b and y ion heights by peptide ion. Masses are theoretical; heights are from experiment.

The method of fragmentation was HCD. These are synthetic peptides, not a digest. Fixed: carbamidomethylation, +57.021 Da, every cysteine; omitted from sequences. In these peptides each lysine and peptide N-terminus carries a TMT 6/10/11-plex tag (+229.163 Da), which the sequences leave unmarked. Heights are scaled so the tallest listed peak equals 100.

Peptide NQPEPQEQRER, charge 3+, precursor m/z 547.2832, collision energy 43
175.119	37	y1
294.664	20	y4²⁺
304.162	9	y2
344.213	29	b1
471.741	68	y7²⁺
472.272	100	b2
584.789	12	y9²⁺
588.321	4	y4
668.844	6	b9²⁺
698.367	30	b4
717.364	2	y5
733.365	8	b10²⁺
942.475	8	y7

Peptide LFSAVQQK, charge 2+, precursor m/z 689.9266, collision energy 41
343.254	95	b1
376.276	100	y1
490.323	12	b2
504.334	18	y2
577.355	32	b3
632.393	22	y3
648.392	39	b4
731.461	12	y4
802.498	9	y5
875.519	11	b6
1003.577	8	b7
1036.599	13	y7

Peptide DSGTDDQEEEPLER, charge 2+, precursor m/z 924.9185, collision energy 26
175.119	49	y1
304.162	4	y2
345.197	47	b1
432.229	12	b2
489.251	6	b3
514.298	88	y4
590.298	8	b4
643.341	37	y5
705.325	69	b5
772.384	20	y6
820.352	100	b6
901.426	6	y7
948.411	8	b7
1029.485	69	y8
1077.453	18	b8
1144.512	45	y9
1206.496	27	b9
1335.539	55	b10
1360.586	2	y11
1417.608	6	y12
1504.640	22	y13
1545.675	4	b12
1674.718	14	b13

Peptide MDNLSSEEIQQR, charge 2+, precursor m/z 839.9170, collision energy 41
175.119	81	y1
303.178	18	y2
361.211	32	b1
431.236	15	y3
476.238	100	b2
544.320	42	y4
590.281	80	b3
673.363	28	y5
703.365	44	b4
790.397	29	b5
802.405	8	y6
877.429	20	b6
889.437	10	y7
976.469	23	y8
1006.471	40	b7
1089.553	12	y9
1135.514	45	b8
1203.596	42	y10
1248.598	5	b9
1318.623	11	y11